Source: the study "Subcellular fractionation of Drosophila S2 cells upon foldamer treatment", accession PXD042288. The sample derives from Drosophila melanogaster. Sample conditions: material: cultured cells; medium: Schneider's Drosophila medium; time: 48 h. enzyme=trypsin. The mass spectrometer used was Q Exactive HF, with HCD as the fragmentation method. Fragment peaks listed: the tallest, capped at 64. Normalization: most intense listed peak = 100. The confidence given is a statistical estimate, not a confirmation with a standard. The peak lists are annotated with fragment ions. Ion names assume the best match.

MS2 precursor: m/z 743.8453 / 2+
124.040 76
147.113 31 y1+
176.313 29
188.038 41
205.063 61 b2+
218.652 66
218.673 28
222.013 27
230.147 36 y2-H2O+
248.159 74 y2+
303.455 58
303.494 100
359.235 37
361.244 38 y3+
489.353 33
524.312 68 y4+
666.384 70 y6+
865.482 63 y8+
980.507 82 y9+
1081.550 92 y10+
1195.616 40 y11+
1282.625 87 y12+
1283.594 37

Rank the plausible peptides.
GM(ox)SNTDAQAAYITK - near certain

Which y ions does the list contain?
y1, y2, y3, y4, y6, y8, y9, y10, y11 and y12.

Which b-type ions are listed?
b2.

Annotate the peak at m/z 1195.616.
m/z 1195.616 is y11+: the last 11 residues (NTDAQAAYITK), charge 1+.

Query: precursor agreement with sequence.
The computed m/z is 743.8458; the error is therefore -0.6 ppm.